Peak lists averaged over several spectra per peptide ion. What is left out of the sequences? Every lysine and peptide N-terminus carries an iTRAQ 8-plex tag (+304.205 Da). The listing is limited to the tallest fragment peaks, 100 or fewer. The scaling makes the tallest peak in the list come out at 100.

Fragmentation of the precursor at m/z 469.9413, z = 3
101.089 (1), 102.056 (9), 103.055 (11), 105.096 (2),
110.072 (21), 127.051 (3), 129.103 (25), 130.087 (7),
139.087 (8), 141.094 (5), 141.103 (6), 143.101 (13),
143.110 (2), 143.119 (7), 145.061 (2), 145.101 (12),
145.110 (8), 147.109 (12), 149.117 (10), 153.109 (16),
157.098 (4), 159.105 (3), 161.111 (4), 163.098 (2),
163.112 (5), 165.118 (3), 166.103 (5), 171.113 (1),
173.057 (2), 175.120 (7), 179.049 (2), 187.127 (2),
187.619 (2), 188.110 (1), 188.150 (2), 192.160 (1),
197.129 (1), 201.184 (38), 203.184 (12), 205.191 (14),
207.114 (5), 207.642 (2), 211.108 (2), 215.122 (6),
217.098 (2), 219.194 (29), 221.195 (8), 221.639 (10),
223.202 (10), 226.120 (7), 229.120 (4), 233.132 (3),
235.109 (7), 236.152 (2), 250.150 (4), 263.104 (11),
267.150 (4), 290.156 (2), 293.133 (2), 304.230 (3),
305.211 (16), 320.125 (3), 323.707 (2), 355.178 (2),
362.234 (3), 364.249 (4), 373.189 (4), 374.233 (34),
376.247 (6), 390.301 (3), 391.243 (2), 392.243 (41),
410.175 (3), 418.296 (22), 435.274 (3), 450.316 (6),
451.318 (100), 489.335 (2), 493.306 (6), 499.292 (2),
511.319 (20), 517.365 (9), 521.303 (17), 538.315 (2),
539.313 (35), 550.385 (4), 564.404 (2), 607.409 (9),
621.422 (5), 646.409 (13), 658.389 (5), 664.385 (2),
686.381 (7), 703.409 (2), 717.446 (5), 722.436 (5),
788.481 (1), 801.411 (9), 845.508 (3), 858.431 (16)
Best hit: SFFDGVK, firm
Modifications: only the fixed ones; Elemental formula: C52[13C]14H102N14[15N]2O17; Matched intensity: 35%; Protein match: Chaperone protein DnaJ (dnaJ, P08622); Position in protein: 362-368; Residues whose order the peaks leave open: none
Explained peaks: y1 (451.318) | b1 (392.243) | b2 (539.313) | a2 (511.319) | b2-H2O (521.303) | b5 (858.431) | whole tag (305.211) | b4 (801.411) | y3 (607.409) | b3 (686.381) | a3 (658.389) | y4 (722.436) | a1 (364.249) | y2 (550.385) | int. FDG (320.125) | int. FFD (410.175)

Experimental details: organism=Escherichia coli. The technique used to fragment the peptides was HCD.